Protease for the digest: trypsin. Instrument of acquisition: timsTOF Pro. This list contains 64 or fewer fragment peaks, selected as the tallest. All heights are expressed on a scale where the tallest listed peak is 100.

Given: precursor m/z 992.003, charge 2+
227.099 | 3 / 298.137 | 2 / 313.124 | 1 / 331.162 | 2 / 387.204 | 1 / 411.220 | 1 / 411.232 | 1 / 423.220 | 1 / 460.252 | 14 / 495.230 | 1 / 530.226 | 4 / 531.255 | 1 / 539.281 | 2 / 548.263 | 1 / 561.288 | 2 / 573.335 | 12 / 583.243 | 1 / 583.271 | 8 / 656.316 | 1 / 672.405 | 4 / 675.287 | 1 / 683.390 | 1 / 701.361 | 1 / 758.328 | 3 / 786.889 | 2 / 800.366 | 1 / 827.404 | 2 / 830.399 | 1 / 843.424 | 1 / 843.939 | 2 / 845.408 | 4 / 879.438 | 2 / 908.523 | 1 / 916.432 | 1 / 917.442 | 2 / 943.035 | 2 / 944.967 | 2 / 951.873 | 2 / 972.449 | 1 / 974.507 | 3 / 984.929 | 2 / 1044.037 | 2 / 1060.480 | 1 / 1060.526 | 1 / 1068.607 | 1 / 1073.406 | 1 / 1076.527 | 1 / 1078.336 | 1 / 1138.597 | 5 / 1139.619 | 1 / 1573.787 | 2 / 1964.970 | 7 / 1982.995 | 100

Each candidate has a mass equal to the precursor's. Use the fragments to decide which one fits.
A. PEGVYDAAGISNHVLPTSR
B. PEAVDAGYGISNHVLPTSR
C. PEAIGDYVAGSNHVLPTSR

C: PEAIGDYVAGSNHVLPTSR. Ion types: b and y; matched: 5 for A, 8 for B and 13 for C.

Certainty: 0.99
Peaks accounted for: y4 460.252, y5 573.335, y6 672.405, y11 1138.597, y15^2 786.889, y16^2 843.424, b2 227.099, b3 298.137, b4 411.220, b6 583.271, b8 845.408, b9 916.432, b11 1060.480, y11-NH3^2 561.288, b8-H2O 827.404, precursor 1982.995